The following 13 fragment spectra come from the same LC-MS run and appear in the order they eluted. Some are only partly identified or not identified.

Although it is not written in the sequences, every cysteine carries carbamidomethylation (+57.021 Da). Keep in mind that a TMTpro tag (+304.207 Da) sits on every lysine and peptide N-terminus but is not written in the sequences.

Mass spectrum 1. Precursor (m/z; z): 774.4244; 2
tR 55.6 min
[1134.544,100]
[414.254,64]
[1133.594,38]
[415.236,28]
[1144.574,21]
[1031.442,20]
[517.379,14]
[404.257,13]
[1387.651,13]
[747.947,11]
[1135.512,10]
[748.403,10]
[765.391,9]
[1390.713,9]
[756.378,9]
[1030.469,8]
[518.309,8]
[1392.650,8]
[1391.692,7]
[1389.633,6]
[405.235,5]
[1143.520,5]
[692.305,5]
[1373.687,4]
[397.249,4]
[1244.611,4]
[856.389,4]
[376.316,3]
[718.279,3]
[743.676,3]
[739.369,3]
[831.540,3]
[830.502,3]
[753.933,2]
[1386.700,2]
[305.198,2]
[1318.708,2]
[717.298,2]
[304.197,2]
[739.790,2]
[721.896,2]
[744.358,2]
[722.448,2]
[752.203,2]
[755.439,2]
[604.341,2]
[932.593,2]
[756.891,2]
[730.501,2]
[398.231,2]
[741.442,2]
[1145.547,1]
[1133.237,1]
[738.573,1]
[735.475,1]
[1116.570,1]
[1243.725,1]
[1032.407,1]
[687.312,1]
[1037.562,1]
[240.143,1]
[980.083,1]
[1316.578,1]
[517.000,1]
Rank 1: VLPSETSDPAAR selected as M+1 [60%]
What each peak is: y4 414.254; y10 1030.469; y11 1143.520; b2 517.379; b5 830.502; b8 1133.594; precursor-17^2 765.391

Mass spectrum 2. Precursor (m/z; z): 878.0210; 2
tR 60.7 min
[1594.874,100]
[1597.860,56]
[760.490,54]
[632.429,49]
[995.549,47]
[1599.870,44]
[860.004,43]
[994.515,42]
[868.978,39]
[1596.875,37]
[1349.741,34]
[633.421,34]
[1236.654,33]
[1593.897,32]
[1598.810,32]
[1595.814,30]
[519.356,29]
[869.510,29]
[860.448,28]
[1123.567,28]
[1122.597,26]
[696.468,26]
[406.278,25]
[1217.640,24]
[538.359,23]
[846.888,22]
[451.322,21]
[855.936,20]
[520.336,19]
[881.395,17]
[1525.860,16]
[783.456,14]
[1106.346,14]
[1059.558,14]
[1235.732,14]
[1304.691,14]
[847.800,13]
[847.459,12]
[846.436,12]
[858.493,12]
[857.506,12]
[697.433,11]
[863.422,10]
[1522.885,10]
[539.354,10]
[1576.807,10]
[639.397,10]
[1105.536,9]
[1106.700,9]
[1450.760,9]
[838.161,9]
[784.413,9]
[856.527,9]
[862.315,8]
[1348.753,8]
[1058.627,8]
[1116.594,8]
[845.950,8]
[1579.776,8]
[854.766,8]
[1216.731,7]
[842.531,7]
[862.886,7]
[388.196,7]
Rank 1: TLLQNPSGTSK selected as M+1 [99%]
Share of listed intensity explained: 34%; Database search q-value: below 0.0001
What each peak is: y1 451.322; y2 538.359; y3 639.397; y5 783.456; y7 994.515; y8 1122.597; y9 1235.732; y10 1348.753; b1 406.278; b2 519.356; b3 632.429; b4 760.490; b7 1058.627; b9 1216.731; y2-18 520.336; y9-18 1217.640; b5-18 856.527; b5-17 857.506; precursor-17^2 868.978; y2 13C 539.354; y10 13C 1349.741

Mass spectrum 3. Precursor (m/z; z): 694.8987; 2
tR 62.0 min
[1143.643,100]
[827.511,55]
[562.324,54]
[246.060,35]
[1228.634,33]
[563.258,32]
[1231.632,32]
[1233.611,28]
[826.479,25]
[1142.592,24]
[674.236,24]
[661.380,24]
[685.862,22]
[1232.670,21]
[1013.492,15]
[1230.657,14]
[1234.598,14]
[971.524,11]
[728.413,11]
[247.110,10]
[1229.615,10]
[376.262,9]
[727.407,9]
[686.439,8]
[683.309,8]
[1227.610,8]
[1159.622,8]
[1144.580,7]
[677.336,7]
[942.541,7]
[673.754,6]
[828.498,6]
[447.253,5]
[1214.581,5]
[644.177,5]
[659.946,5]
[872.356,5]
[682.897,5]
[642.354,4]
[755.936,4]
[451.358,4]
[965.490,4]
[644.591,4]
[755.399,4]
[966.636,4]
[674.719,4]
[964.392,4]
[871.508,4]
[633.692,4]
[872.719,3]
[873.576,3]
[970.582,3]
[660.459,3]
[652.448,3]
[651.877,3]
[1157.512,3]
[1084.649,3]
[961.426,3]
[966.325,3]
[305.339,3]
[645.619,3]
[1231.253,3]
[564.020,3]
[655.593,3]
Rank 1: AADVPIVGDAR selected as M+1 [99%]
Share of listed intensity explained: 23%; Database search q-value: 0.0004
What each peak is: y7 727.407; y8 826.479; b1 376.262; b3 562.324; b4 661.380; b6 871.508; b7 970.582; b9 1142.592; precursor-17^2 685.862; y7 13C 728.413

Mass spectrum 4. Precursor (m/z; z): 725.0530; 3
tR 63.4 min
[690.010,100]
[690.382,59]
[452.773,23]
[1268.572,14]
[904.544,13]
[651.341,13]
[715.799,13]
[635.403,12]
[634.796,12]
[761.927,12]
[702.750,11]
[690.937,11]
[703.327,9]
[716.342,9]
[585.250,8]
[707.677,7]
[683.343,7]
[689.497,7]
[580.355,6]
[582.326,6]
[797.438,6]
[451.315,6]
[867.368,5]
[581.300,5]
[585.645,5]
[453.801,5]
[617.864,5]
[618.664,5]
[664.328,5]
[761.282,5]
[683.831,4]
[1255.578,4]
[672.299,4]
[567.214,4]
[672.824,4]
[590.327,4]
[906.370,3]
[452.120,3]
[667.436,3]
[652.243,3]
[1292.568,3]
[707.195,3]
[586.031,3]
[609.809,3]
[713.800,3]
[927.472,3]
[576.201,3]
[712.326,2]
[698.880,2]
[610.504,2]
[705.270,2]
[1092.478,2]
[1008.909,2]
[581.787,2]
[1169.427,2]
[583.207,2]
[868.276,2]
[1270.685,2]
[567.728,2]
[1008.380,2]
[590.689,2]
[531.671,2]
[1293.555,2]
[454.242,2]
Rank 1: SFDQNSADVPGVAEK selected as M+1 [60%]
What each peak is: y1 451.315; y2 580.355; y6 904.544; y6^2 452.773; b9 1268.572

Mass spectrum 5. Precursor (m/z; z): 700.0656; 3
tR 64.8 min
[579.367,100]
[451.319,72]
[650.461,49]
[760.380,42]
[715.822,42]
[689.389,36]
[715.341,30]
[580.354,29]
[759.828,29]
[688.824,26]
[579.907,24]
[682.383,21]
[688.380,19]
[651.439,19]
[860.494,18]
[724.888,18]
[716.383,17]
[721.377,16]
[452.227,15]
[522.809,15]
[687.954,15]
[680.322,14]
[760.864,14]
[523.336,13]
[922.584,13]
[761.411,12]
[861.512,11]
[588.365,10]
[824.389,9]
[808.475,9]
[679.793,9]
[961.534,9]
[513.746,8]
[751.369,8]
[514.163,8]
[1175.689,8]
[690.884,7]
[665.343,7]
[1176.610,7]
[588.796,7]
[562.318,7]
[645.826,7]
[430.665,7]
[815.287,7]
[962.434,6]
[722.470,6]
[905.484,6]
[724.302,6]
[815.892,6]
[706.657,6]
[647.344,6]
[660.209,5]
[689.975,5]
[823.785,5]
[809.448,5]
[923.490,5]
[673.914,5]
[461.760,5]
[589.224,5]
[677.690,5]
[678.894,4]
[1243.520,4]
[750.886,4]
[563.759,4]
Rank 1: EGGNVVTTLNSAAQK selected as M+1 [98%]
Share of listed intensity explained: 26%; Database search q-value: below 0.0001
What each peak is: y1 451.319; y2 579.367; y5 808.475; y6^2 461.760; b5 761.411; b6 860.494; b7 961.534; b9 1175.689; y6-17 905.484; b6 13C 861.512

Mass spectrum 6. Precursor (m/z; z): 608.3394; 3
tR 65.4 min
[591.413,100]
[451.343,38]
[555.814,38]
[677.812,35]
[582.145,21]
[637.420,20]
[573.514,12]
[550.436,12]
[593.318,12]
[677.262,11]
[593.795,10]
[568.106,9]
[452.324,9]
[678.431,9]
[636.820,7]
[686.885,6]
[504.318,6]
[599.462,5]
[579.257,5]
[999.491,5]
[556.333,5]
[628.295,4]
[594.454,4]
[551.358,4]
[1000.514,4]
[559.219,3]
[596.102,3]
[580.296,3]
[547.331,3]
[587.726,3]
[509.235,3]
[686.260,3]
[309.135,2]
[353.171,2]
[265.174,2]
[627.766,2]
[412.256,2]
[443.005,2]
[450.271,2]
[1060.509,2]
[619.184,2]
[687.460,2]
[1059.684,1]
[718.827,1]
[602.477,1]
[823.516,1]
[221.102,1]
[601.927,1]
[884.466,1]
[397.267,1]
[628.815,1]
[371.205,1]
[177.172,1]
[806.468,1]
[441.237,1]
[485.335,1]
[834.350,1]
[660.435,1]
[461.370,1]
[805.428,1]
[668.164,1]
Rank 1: QAPPDADWSVK selected as M+1 [65%]
What each peak is: y3 637.420; y4 823.516; y4^2 412.256; b2 504.318; b6 884.466; b7 999.491; y4-17 806.468

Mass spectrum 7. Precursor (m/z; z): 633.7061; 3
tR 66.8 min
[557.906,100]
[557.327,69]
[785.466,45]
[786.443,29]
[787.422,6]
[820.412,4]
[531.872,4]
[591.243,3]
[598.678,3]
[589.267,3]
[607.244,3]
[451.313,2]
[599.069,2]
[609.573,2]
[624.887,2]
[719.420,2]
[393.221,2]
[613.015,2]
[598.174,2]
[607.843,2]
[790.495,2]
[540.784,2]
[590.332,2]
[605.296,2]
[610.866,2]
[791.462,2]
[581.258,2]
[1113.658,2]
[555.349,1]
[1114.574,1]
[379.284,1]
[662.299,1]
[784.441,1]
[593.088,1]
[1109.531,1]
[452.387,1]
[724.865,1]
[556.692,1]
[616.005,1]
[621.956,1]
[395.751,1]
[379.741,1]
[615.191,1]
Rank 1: no peptide assigned

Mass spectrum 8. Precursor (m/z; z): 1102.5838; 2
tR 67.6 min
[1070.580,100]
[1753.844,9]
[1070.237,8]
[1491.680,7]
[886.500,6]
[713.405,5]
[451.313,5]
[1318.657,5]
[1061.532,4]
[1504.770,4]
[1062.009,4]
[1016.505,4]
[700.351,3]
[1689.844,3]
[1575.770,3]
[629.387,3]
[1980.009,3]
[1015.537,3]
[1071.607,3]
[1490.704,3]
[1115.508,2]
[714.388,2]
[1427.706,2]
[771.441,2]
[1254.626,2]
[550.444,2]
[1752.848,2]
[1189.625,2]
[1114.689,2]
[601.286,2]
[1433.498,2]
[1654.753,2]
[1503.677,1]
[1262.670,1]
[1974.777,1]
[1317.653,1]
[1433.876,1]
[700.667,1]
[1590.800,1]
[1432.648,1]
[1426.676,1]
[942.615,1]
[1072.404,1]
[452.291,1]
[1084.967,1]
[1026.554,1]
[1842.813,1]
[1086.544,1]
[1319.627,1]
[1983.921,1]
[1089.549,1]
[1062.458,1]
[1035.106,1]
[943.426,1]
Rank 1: GGPLAADEVM(ox)NDYVK selected as M+1 [90%]
Share of listed intensity explained: 18%; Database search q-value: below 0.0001
What each peak is: y1 451.313; y6 1089.549; y8 1317.653; y9 1432.648; y10 1503.677; b4 629.387; b6 771.441; b7 886.500; b8 1015.537; b12 1490.704; b14 1752.848; y8 13C 1318.657; b14 13C 1753.844

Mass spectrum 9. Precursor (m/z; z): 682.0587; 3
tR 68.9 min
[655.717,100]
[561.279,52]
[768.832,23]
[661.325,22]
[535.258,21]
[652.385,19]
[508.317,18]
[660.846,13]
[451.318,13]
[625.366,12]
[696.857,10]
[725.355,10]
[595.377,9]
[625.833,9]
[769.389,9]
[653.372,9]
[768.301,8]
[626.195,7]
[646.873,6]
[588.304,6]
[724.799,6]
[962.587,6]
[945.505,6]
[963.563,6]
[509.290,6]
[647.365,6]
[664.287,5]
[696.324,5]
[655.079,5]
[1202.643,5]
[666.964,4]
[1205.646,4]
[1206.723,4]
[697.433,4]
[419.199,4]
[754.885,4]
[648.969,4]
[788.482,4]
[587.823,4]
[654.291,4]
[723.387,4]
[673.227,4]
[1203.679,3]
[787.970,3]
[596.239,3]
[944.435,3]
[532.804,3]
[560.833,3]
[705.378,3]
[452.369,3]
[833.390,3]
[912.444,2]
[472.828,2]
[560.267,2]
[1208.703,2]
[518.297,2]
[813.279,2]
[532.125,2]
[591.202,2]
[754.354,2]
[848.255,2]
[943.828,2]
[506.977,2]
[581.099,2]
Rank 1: GSLVTTVTEGAAGSGK selected as M+1 [80%]
What each peak is: y1 451.318; y3 595.377; y4 652.385; b7 962.587

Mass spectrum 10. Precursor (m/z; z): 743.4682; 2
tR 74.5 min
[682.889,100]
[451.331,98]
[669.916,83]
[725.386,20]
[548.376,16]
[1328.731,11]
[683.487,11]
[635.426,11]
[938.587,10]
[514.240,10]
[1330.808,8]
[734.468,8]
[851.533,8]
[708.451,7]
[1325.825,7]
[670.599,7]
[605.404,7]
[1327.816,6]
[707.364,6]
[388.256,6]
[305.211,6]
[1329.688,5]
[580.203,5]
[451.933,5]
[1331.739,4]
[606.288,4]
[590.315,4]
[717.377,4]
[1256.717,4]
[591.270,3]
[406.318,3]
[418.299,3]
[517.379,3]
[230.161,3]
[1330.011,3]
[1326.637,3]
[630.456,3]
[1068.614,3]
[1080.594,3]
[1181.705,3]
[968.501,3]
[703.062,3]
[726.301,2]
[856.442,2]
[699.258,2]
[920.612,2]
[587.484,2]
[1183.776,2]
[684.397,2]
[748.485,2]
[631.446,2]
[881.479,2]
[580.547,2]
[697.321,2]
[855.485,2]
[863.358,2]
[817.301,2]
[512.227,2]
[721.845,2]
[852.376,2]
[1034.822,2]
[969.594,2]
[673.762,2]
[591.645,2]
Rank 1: LVLSGPRGAVGR [50%]; alternatively LVISYPGK selected as M+1 [10%]
What each peak is for the first candidate: y9 856.442; y10 969.594; y11 1068.614; b1 418.299; b2 517.379; b3 630.456; precursor-18^2 734.468; tag ion 305.211

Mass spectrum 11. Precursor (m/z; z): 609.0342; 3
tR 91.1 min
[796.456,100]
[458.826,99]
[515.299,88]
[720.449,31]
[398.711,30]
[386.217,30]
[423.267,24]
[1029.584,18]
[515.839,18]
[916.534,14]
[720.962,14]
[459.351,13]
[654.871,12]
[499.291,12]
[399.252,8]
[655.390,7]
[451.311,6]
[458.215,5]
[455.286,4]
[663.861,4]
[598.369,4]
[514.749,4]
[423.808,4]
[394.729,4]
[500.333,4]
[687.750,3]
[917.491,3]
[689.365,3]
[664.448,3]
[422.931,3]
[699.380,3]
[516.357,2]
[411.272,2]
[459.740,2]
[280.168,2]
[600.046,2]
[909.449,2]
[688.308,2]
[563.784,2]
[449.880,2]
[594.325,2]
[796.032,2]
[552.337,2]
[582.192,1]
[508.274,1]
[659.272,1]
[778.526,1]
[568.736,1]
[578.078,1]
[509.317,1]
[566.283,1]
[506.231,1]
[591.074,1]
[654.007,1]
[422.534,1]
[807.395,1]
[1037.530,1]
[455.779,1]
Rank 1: AAIEVGALPSLLPGGR [75%]
What each peak is: y4 386.217; y5 499.291; y8 796.456; y9^2 455.286; b7 916.534; b8 1029.584

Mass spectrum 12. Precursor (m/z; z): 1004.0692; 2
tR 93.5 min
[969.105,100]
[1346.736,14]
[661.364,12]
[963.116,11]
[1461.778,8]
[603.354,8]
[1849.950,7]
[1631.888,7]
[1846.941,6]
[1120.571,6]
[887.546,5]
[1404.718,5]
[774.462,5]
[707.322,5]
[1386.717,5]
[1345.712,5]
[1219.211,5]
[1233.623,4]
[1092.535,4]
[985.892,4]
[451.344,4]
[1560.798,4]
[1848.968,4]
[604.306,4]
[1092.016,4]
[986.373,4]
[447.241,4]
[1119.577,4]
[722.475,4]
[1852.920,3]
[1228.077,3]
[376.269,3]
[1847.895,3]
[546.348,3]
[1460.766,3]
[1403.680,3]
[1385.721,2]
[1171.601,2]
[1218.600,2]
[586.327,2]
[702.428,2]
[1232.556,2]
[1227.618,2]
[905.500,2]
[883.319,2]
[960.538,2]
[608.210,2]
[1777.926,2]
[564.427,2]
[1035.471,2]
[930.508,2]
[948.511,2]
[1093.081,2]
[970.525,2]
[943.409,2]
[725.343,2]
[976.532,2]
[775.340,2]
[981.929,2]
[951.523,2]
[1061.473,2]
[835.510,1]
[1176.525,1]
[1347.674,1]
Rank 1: AAVDLLDGGSTVPFIAR selected as M+1 [90%]
Share of listed intensity explained: 26%; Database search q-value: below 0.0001
What each peak is: y5 603.354; y6 702.428; y11 1119.577; y13 1345.712; y14 1460.766; b3 546.348; b4 661.364; b5 774.462; b6 887.546; y5-17 586.327; y9-17 930.508; b12-18 1385.721; y11 13C 1120.571; y13 13C 1346.736; b12-18 13C 1386.717; y14 13C 1461.778

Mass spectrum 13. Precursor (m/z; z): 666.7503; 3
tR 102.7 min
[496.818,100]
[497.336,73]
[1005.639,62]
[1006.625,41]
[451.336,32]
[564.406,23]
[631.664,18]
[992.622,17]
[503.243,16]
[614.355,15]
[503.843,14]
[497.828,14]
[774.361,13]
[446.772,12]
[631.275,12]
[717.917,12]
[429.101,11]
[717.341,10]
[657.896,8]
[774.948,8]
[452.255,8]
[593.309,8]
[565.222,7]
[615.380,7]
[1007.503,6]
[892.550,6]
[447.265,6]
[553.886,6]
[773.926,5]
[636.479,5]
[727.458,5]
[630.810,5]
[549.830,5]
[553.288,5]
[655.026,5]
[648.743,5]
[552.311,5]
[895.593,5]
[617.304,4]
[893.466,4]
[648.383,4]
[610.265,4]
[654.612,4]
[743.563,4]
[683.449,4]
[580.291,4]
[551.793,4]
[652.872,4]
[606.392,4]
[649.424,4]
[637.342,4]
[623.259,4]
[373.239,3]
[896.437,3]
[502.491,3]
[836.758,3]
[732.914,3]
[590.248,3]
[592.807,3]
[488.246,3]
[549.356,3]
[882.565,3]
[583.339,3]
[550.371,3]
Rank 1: IVEVFLPPAYIK selected as M+1 [65%]
What each peak is: y1 451.336; y2 564.406; y3 727.458; y5 895.593; y6 992.622; y6^2 496.818; b5 892.550; b6 1005.639

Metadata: Species of origin: Streptomyces formicae. The sample: material: whole-cell biomass; medium: SFM agar; time: 5 days growth. The digestion used trypsin. Spectra from Orbitrap Eclipse, fragmentation method CID.